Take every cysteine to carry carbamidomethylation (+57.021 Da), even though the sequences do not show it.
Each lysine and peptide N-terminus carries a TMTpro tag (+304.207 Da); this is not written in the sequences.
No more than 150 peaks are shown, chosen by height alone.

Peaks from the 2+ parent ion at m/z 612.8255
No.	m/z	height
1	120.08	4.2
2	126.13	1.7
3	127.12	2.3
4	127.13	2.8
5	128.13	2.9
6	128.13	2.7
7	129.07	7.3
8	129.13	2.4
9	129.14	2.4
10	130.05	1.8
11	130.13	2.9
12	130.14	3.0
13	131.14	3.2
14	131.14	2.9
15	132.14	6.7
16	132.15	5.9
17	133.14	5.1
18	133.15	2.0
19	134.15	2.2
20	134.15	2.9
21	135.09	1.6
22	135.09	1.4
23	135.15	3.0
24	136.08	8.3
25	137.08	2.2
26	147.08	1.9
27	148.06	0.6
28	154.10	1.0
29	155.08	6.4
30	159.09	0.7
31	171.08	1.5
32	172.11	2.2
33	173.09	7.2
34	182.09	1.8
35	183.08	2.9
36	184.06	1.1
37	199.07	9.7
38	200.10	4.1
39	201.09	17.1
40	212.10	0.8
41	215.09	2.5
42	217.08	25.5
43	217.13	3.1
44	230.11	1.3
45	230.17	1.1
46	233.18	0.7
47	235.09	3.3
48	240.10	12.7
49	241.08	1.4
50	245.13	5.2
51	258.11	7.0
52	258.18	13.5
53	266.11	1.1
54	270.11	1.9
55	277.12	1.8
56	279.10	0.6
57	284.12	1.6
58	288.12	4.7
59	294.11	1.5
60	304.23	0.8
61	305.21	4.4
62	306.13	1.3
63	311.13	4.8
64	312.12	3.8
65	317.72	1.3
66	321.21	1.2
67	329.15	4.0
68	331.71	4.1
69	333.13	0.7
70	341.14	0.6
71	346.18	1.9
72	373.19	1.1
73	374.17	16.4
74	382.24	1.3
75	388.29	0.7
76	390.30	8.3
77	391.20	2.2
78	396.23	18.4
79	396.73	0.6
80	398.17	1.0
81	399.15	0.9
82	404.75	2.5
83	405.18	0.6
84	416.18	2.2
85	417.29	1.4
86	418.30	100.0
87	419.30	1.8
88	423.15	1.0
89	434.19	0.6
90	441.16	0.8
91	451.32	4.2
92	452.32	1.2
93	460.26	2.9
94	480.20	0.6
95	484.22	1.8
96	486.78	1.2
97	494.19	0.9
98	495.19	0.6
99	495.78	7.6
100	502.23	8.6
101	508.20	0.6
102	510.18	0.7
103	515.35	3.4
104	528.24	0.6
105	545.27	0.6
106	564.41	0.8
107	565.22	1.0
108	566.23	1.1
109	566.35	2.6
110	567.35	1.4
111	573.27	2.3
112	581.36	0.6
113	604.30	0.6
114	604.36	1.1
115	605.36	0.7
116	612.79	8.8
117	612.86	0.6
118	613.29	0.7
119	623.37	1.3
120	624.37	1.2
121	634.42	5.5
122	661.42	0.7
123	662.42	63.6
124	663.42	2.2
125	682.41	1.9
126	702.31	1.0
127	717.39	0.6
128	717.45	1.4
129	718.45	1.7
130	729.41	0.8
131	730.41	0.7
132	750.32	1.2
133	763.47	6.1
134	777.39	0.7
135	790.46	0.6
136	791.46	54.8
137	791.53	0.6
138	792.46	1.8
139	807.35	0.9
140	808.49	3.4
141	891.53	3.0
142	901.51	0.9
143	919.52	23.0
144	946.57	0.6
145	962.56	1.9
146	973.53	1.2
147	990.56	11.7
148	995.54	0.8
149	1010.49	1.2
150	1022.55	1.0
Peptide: LPFEQAES
Confidence in the match: 0.99
Mods: only the fixed ones
Chemical formula: C49[13C]7H86N10[15N]2O18
Theoretical neutral mass: 1223.6359 Da
Intensity explained: 73%
Source protein: Vacuolar protein sorting-associated protein 11 homolog (Vps11, Q91W86)
Species: Mus musculus
Measured neutral mass: 1223.636 Da
Termini: one end was not made by the enzyme
Order not shown by the fragments: E7-S8
Fragment assignments: 120.08 -> Imm-F, 126.13 -> reporter, 127.12 -> reporter, 127.13 -> reporter, 128.13 -> reporter, 128.13 -> reporter, 129.13 -> reporter, 129.14 -> reporter, 130.13 -> reporter, 130.14 -> reporter, 131.14 -> reporter, 131.14 -> reporter, 132.14 -> reporter, 132.15 -> reporter, 133.14 -> reporter, 133.15 -> reporter, 134.15 -> reporter, 134.15 -> reporter, 135.15 -> reporter, 172.11 -> QA-CO internal, 173.09 -> AE-CO internal, 183.08 -> AE-H2O internal, 200.10 -> QA internal, 201.09 -> AE internal, 217.08 -> y2-H2O, 217.13 -> PF-CO internal, 230.11 -> EQ-CO internal, 235.09 -> y2, 240.10 -> EQ-H2O internal, 245.13 -> PF internal, 258.11 -> EQ internal, 277.12 -> FE internal, 288.12 -> y3-H2O, 305.21 -> whole tag, 306.13 -> y3, 311.13 -> EQA-H2O internal, 329.15 -> EQA internal, 374.17 -> PFE internal, 390.30 -> a1, 405.18 -> FEQ internal, 416.18 -> y4-H2O, 418.30 -> b1, 419.30 -> b1 M+1, 434.19 -> y4, 502.23 -> PFEQ internal, 515.35 -> b2, 573.27 -> PFEQA internal, 634.42 -> a3, 662.42 -> b3, 663.42 -> b3 M+1, 702.31 -> PFEQAE internal, 763.47 -> a4, 791.46 -> b4, 792.46 -> b4 M+1, 807.35 -> y7, 891.53 -> a5, 901.51 -> b5-H2O, 919.52 -> b5, 962.56 -> a6, 973.53 -> b6-NH3, 990.56 -> b6

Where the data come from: Source organism: Mus musculus. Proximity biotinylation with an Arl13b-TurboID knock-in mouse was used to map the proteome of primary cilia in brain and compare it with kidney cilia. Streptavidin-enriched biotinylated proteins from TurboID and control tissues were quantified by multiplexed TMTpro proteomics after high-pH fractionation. Sample conditions: extract: streptavidin-enriched biotinylated proteins; fraction: fraction 3. Proteolysis was carried out with trypsin. The method of fragmentation was HCD.